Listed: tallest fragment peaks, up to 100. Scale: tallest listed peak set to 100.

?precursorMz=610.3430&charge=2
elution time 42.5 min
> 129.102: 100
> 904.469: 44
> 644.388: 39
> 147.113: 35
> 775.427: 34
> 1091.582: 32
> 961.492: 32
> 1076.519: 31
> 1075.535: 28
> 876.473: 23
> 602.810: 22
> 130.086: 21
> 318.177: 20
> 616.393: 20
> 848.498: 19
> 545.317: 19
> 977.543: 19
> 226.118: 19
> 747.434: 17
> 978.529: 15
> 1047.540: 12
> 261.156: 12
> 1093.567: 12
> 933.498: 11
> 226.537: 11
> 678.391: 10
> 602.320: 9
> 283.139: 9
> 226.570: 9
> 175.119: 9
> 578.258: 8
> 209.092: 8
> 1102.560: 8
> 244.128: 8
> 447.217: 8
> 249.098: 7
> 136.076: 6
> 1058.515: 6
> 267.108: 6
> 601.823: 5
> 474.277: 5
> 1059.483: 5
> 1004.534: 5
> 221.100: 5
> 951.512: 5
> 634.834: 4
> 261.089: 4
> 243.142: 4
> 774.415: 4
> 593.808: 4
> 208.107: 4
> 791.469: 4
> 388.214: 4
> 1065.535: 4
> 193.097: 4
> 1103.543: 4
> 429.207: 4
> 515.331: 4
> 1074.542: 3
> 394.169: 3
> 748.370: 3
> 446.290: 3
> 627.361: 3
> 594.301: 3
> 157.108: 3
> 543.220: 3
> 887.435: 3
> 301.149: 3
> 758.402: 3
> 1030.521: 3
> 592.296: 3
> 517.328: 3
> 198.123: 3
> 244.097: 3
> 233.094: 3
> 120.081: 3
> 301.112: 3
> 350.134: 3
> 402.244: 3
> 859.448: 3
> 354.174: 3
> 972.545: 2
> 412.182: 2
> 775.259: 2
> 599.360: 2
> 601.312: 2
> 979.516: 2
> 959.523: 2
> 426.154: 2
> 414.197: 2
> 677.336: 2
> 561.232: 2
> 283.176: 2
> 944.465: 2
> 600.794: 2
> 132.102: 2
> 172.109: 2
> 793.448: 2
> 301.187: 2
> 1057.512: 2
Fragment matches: y1 +R at 175.119, y3 +NI at 402.244, y4 +I at 515.331, y5 +Y at 678.391, y6 +L at 791.469, y7 +G at 848.498, y8 +E at 977.543, y9 +N at 1091.582, b2 +KN at 243.142, b4 +EG at 429.207, y1-H2O at 157.108, y8-H2O at 959.523, y9-NH3 at 1074.542, b2-NH3 at 226.118, b3-H2O at 354.174, b4-NH3 at 412.182, prec-NH3(2+) at 601.823, Y immonium at 136.076
Shortlist:
#1 KNEGLYINIR (0.99)
Modified residues: none
Theoretical neutral mass: 1218.6721 Da
Bond coverage: 8 of 9
Source protein: 8-amino-7-ketopelargonate synthase (Ferpe_1636, H9UDV1)
Organism: Fervidobacterium pennivorans
Cleavage: one end was not made by the enzyme
Residues the ladder does not order: N8-I9

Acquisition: The biological material was derived from Fervidobacterium pennivorans DSM 9078. Sample conditions: strain: DSM 9078; genome: CP003260. Proteins were digested with trypsin. Which instrument? Orbitrap Exploris 480.